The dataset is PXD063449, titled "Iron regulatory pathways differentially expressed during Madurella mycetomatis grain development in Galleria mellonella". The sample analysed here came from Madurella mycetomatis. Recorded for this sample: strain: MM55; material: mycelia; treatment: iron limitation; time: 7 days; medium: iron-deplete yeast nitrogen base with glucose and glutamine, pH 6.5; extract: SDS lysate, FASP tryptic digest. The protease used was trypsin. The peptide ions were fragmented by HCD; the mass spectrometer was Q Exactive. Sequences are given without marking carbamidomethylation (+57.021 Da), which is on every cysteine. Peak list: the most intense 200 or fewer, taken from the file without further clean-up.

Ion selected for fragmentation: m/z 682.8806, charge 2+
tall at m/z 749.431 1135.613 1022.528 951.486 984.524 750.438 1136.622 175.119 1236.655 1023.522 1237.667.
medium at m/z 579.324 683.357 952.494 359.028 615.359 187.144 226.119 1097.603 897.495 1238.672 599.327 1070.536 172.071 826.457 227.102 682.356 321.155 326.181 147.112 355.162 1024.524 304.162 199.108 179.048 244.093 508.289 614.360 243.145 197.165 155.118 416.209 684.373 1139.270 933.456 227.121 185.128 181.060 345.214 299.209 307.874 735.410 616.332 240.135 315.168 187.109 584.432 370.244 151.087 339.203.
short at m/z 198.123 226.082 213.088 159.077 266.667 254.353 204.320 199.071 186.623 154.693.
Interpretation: KTLASDGIAGLYR (confidence 99%)
Precursor error: +0.5 ppm
Intensity explained: 46%
Source protein: ADP/ATP translocase (MMYC01_202288, A0A175W8L2)
Location: 173-185
Residues whose order the peaks leave open: S5-D6, G7-I8, G10-Y12
Peak annotations: y1 175.119, y4 508.289, y5 579.324, y7 749.431, y9 951.486, y10 1022.528, y11 1135.613, y12 1236.655, b6 616.332, y2-NH3 321.155, internal-AS 159.077, internal-LA 185.128, y7+i 750.438, y9+i 952.494, y11+i 1136.622, y12+i 1237.667, y12+2i 1238.672